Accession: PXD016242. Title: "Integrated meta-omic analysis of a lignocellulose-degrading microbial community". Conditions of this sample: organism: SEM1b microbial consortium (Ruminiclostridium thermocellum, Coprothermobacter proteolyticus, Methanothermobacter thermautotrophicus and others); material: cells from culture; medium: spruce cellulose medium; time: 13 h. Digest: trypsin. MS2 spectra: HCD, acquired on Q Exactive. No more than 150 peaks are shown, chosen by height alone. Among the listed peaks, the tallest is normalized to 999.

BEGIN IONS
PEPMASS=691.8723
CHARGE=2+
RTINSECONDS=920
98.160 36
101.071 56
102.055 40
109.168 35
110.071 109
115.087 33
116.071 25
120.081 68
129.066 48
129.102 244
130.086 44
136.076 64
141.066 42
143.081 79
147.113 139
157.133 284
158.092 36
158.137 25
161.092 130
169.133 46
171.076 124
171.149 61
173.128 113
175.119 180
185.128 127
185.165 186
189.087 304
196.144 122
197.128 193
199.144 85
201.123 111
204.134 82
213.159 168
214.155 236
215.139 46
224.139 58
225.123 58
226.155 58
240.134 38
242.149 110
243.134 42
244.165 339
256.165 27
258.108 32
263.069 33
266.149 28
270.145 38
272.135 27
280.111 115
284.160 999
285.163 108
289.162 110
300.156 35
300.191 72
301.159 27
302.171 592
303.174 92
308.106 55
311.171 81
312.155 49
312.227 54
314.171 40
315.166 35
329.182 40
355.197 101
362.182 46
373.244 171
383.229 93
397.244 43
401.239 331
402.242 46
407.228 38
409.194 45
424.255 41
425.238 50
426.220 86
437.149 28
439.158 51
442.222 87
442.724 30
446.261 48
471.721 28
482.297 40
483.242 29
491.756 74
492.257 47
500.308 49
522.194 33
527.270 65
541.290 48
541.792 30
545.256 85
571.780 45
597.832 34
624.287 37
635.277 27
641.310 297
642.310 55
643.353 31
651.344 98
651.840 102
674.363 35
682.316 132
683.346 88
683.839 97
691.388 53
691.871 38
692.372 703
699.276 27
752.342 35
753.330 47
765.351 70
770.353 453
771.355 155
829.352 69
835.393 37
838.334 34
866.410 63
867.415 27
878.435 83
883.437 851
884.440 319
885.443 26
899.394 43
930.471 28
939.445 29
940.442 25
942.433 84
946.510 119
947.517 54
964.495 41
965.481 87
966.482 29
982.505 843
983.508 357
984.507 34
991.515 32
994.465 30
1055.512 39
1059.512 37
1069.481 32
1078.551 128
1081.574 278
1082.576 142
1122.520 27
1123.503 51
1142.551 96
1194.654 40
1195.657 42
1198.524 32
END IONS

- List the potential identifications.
  TSLVVLENTHNR 99%

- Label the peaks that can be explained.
  immonium E: 102.055
immonium H: 110.071
y1-NH3: 158.092
a2: 161.092
b2-H2O: 171.076
internal VV-CO: 171.149
internal SL-CO: 173.128
y1: 175.119
internal LV-CO: 185.165
b2: 189.087
internal VV: 199.144
internal SL: 201.123
internal LV: 213.159
internal LE-CO: 215.139
internal LE-H2O: 225.123
internal LE: 243.134
y2-NH3: 272.135
b3-H2O: 284.160
b3-H2O 13C: 285.163
y2: 289.162
internal SLV: 300.191
b3: 302.171
b3 13C: 303.174
internal LVV: 312.227
a4: 373.244
b4-H2O: 383.229
b4: 401.239
b4 13C: 402.242
y3-NH3: 409.194
y3: 426.220
y7^2: 442.222
y7^2 13C: 442.724
b5-H2O: 482.297
y8-NH3^2: 483.242
y8^2: 491.756
y8^2 13C: 492.257
b5: 500.308
y4: 527.270
y9^2: 541.290
y9^2 13C: 541.792
y10^2: 597.832
y5-NH3: 624.287
y5: 641.310
y5 13C: 642.310
precursor^2: 691.871
y6-H2O: 752.342
y6-NH3: 753.330
y6: 770.353
y6 13C: 771.355
y7-NH3: 866.410
y7-NH3 13C: 867.415
y7: 883.437
y7 13C: 884.440
y7 13C2: 885.443
y8-H2O: 964.495
y8-NH3: 965.481
y8-NH3 13C: 966.482
y8: 982.505
y8 13C: 983.508
y8 13C2: 984.507
y9: 1081.574
y9 13C: 1082.576
y10: 1194.654
y10 13C: 1195.657

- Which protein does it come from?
  Serine hydroxymethyltransferase (glyA1, B5Y6Y3, Coprothermobacter proteolyticus), residues 135 to 146.

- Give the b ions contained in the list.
  b2, b3, b4 and b5.

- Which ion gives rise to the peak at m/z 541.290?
  The m/z 541.290 peak is y9^2, meaning the last 9 residues (VVLENTHNR), charge 2+.